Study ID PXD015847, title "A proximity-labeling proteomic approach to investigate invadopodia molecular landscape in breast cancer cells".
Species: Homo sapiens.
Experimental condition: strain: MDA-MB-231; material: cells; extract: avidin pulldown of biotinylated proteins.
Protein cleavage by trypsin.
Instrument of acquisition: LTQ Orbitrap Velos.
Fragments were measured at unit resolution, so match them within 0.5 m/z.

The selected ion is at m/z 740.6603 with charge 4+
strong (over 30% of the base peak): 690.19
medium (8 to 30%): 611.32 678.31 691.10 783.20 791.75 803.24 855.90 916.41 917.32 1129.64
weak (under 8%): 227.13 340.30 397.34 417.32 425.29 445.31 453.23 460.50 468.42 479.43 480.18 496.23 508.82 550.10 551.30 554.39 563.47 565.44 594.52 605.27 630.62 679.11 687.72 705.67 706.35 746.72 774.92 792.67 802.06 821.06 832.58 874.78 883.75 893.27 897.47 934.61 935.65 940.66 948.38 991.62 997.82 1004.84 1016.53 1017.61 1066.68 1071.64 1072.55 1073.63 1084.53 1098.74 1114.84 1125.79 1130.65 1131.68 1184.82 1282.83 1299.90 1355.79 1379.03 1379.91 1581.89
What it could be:
  GPALAEH[+57.0215]PGELPELLPPIHPGLLHLER (prob. 10%)
  GPALAEHPGE[+57.0215]LPELLPPIHPGLLHLER (prob. 10%)
  GPALAE[+57.0215]HPGELPELLPPIHPGLLHLER (prob. 10%)
  [+57.0215]-GPALAEHPGELPELLPPIHPGLLHLER (prob. 5%)
Localization is not certain.
Fragment annotation (top candidate): 508.82 b10++ | 554.39 y4+ | 565.44 b11++ | 611.32 y16+++ | 678.31 b13++ | 690.19 y12++ | 746.72 y13++ | 791.75 b15++ | 803.24 y14++ | 916.41 y16++ or y8-H2O+ | 934.61 y8+ | 935.65 y8+ isotope | 1016.53 b10+ | 1017.61 b10+ isotope | 1071.64 y9+ | 1129.64 b11+ | 1130.65 b11+ isotope | 1581.89 b15+